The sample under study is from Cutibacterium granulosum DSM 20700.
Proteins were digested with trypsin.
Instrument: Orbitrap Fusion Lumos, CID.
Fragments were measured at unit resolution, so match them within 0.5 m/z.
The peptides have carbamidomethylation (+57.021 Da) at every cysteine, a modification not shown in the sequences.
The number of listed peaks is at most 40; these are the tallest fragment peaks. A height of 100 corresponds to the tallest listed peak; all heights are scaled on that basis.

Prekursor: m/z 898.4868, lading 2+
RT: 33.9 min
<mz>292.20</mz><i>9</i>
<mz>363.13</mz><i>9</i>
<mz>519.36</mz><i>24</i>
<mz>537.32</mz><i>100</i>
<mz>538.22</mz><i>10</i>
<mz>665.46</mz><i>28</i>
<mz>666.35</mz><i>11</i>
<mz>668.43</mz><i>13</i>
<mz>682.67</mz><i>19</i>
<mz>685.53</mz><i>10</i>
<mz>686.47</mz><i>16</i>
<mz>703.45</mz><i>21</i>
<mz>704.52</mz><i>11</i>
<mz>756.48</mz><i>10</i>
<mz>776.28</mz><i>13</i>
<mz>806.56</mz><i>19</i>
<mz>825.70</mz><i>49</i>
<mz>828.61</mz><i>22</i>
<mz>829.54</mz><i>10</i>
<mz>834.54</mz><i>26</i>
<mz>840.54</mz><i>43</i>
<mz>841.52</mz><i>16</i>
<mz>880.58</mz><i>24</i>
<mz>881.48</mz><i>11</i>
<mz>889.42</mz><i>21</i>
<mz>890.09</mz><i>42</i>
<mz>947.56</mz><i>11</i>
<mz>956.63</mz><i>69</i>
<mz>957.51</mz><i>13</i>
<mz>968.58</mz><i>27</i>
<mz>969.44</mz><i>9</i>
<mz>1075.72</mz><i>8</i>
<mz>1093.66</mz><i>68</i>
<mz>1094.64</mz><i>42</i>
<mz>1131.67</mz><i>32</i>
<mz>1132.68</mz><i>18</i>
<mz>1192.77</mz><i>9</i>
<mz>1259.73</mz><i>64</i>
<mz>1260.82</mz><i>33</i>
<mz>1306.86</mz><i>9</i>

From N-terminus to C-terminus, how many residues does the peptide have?
17 residues in total.

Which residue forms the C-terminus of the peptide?
It is lysine (K).

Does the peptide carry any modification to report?
No, none to report.

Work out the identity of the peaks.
[(537.32, "y5"), (665.46, "y6 +K"), (828.61, "y7 +Y"), (956.63, "y9 +GA"), (1093.66, "y10 +H"), (1192.77, "y11 +V"), (1306.86, "y12 +N"), (682.67, "y13^2 +G"), (806.56, "y15^2 +TF"), (703.45, "b7"), (840.54, "b8 +H"), (968.58, "b10 +GA"), (1131.67, "b11 +Y"), (1259.73, "b12 +K"), (825.70, "b16^2"), (519.36, "y5-H2O"), (685.53, "b7-H2O"), (686.47, "b7-NH3"), (880.58, "b9-NH3"), (889.42, "p-H2O^2"), (538.22, "y5 13C"), (666.35, "y6 13C"), (704.52, "b7 13C"), (829.54, "y7 13C"), (841.52, "b8 13C"), (881.48, "b9-NH3 13C"), (957.51, "y9 13C"), (969.44, "b10 13C"), (1094.64, "y10 13C"), (1132.68, "b11 13C"), (1260.82, "b12 13C")]

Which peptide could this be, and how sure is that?
ALTFGNVHGAYKPGHVK, probability 0.99